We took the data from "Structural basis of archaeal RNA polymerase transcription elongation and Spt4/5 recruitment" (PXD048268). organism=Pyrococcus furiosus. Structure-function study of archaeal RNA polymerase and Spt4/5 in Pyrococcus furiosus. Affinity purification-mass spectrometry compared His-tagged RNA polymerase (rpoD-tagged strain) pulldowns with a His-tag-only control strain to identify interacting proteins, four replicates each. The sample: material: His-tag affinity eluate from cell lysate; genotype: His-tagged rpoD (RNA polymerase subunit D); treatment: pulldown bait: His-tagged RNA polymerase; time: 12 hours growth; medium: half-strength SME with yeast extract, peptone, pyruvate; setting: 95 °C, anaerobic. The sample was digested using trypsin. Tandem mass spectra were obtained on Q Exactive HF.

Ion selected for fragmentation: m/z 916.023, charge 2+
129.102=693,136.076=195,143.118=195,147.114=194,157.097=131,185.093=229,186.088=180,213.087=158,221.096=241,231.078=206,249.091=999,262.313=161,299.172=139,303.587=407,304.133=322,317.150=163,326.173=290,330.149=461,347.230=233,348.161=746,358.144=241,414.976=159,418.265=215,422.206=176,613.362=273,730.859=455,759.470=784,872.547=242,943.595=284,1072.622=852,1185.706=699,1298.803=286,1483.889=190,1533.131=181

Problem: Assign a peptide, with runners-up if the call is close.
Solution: M(+15.99)TVGQLIEAIGGKVASLK (99%)

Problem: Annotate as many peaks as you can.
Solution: {"y1-H2O": 129.102, "y1": 147.114, "int VG": 157.097, "b2-CH4SO": 185.093, "int GQ": 186.088, "a2": 221.096, "b2-H2O": 231.078, "b2": 249.091, "int GQL": 299.172, "b3-H2O": 330.149, "y3": 347.230, "b3": 348.161, "y4": 418.265, "y8": 759.470, "y9": 872.547, "y10": 943.595, "y11": 1072.622, "y12": 1185.706, "y13": 1298.803, "y15": 1483.889}